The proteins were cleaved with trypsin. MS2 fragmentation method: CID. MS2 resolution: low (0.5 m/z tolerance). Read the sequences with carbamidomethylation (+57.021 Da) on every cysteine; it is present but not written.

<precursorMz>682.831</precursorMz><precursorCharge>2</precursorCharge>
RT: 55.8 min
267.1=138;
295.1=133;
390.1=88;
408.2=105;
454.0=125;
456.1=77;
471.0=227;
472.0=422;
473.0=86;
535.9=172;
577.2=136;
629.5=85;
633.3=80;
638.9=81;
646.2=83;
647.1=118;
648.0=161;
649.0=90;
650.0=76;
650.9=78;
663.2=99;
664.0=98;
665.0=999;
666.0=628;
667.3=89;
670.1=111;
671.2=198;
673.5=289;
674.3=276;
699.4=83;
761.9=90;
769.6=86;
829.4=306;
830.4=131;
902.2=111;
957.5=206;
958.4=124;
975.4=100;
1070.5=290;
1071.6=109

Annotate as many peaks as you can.
829.4 -> y6, 957.5 -> y7, 1070.5 -> y8, 535.9 -> y8^2, 295.1 -> b2, 408.2 -> b3, 699.4 -> b5, 975.4 -> b7, 267.1 -> a2, 390.1 -> b3-H2O or y3, 830.4 -> y6 iso1, 1071.6 -> y8 iso1

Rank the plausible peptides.
MYLQYYINEK, probability 99%

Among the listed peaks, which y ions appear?
y6, y7 and y8.

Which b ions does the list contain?
b2, b3, b5 and b7.

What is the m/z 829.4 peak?
The ion y6 accounts for m/z 829.4: the last 6 residues (YYINEK), charge 1+.